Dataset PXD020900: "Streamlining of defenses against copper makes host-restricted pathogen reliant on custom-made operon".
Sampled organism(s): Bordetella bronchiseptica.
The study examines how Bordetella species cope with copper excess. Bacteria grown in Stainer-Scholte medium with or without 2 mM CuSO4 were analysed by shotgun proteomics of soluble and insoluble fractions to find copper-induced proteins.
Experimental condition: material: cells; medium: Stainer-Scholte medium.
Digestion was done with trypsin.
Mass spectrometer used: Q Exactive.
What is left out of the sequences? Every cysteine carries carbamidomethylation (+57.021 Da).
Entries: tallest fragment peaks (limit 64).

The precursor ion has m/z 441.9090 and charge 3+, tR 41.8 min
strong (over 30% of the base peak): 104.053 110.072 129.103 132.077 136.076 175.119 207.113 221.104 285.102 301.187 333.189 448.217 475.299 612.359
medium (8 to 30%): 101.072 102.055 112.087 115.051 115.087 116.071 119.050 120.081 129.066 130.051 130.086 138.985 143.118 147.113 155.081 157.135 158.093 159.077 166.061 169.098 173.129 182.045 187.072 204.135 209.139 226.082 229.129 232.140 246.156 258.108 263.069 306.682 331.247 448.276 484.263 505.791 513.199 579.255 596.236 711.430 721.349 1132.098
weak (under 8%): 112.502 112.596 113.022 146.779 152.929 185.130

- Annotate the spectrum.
  imm(Q): 101.072
imm(H): 110.072
imm(R-NH3): 112.087
y1-H2O: 129.103
y1-NH3: 130.086
y1: 147.113
b2-NH3: 226.082
y5(2+): 306.682
y8(2+): 448.276
y4: 475.299
y9(2+): 505.791
y5: 612.359
y6: 711.430

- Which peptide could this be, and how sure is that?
  NQADALVHATRK, confident
Probable second peptide in the scan: M[Oxidation]HPMTEMDSAR, charge 3, m/z 441.18; its peaks: y1 175.119, y2 246.156, b2 285.102, y3 333.189, y4 448.217, b4 513.199, y5 579.255